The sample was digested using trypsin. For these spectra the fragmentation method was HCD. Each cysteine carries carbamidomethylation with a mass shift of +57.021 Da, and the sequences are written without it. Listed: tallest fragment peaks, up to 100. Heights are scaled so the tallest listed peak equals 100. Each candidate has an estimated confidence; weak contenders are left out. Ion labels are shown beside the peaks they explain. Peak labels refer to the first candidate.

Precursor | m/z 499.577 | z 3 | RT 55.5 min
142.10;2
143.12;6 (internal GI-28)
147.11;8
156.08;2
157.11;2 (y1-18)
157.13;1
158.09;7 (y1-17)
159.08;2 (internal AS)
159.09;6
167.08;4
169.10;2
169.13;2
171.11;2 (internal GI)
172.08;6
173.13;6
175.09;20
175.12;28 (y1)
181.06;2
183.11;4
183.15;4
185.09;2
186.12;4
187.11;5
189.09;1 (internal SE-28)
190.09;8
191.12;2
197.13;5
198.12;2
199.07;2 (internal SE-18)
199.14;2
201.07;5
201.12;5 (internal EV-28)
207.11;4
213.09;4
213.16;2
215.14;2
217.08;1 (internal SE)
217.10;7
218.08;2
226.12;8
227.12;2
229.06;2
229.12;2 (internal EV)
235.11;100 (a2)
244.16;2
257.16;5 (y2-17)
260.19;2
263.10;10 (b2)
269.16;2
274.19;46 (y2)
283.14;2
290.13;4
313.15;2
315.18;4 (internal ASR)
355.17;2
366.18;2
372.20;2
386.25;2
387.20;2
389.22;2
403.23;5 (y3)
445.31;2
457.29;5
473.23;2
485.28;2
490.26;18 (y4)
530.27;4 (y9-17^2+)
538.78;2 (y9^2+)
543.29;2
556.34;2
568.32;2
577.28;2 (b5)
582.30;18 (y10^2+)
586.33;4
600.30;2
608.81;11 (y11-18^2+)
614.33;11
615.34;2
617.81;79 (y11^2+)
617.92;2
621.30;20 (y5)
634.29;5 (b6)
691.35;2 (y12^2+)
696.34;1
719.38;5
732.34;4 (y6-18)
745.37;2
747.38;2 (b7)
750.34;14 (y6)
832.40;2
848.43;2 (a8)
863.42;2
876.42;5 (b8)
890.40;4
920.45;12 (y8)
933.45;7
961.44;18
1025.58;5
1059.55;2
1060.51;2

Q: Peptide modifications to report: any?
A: No modification to report.

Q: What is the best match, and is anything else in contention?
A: DFASRGIEMSEVR
Confidence: 0.99
Alternatives: none found

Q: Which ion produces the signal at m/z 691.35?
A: m/z 691.35 is due to y12^2+, that is, the last 12 residues (FASRGIEMSEVR), charge 2+.

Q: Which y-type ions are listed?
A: y1, y2, y3, y4, y5, y6, y8, y9, y10, y11 and y12.

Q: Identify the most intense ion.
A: You are looking at a2 at m/z 235.11, which corresponds to the first 2 residues (DF), charge 1+, minus CO.

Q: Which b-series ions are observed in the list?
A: b2, b5, b6, b7 and b8.